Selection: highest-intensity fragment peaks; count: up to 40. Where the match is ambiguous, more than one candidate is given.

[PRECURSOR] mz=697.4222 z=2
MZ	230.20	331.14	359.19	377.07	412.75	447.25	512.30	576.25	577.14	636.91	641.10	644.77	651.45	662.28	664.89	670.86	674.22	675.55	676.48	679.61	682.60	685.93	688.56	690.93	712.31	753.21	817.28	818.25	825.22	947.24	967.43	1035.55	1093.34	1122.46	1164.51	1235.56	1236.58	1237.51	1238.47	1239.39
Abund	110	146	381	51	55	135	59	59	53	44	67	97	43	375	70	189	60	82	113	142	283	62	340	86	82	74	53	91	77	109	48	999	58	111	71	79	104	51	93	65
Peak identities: 641.10 y6+, 712.31 y7+, 825.22 y8+, 1035.55 y10+, 359.19 b1+, 682.60 b4+, 753.21 b5+, 1122.46 b9+, 331.14 a1+, 688.56 p-H2O++
Best candidate: (tmt)-EPILAAQAVPR
Estimated confidence: 0.99
Modifications: a TMT 6/10/11-plex tag on the N-terminus
Molecular formula: C60[13C]4H109N16[15N]O17
Precursor error: +0.5 ppm
Share of listed intensity explained: 49%
Cleavages seen: 5 of 10
Protein match: N-alpha-acetyltransferase 80 (Naa80, Q9R123)
Position in protein: 252-262
Taxon: Mus musculus

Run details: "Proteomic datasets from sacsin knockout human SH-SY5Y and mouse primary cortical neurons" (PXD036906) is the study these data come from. This sample is of Mus musculus origin. The digest was prepared with trypsin. The method of fragmentation was CID. The fragment scans are low resolution (about ±0.5 m/z).